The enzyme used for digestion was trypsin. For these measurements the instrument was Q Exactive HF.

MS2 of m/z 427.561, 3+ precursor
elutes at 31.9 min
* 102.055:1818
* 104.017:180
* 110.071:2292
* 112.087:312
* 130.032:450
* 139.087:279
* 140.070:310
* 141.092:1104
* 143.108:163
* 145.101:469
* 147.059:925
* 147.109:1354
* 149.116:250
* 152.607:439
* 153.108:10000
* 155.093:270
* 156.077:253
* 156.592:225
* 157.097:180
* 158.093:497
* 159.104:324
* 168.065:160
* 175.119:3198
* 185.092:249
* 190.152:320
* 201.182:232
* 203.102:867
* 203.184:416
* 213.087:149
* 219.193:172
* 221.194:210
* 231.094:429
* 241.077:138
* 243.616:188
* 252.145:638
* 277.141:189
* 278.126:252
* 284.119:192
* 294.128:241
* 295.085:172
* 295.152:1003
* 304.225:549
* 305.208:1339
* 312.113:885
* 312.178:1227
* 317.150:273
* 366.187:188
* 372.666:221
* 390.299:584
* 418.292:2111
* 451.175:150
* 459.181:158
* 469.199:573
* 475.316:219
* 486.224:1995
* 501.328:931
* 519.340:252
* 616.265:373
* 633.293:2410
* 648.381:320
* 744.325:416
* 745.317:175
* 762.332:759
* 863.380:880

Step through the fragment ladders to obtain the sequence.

With m/z 427.561 and charge 3+, the precursor has a neutral mass of 1279.661 Da.

y ions read from the C-terminal end; the starting point is water plus a proton (19.018):
y1 175.119: +156.101 = R
y2 312.178: +137.059 = H
y? 486.224: +174.046 = perhaps S + S
y? 633.293: +147.069 = F
y? 762.332: +129.039 = E
y? 863.380: +101.048 = T
Delta (MH+ - last y): 417.29 = L/I with the terminal +304.21

b series (read from the N-terminus; start 1.007, a proton):
b1 418.292: +417.285 = L/I with the terminal +304.21
b2 519.340: +101.048 = T
b3 648.381: +129.041 = E

Sequence with mass gaps: [iTRAQ8plex]-LTEF<gap 174.046>HR. L is written for L/I.

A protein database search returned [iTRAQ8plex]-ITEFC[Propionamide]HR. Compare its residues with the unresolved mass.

C[Propionamide] accounts for the 174.046 gap (calc. 174.046).
Its calculated mass is 1279.665 Da, and the precursor gives 1279.661.

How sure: fairly high
Ions assigned: y1 175.119; y4 633.293; immonium H 110.071; b1 418.292; y3 486.224; immonium E 102.055; y2 312.178; y2-17 295.152; b2-18 501.328; int. C[Propionamide]H 312.113; y6 863.380; y5 762.332; a1 390.299; y3-17 469.199; y1-17 158.093; y5-18 744.325; y4-17 616.265; b3 648.381; immonium R-17 112.087; y4^2 317.150; b2 519.340; y2^2 156.592; y5-18^2 372.666; int. C[Propionamide]H-28 284.119; y3^2 243.616; y5-17 745.317; int. FC[Propionamide]H 459.181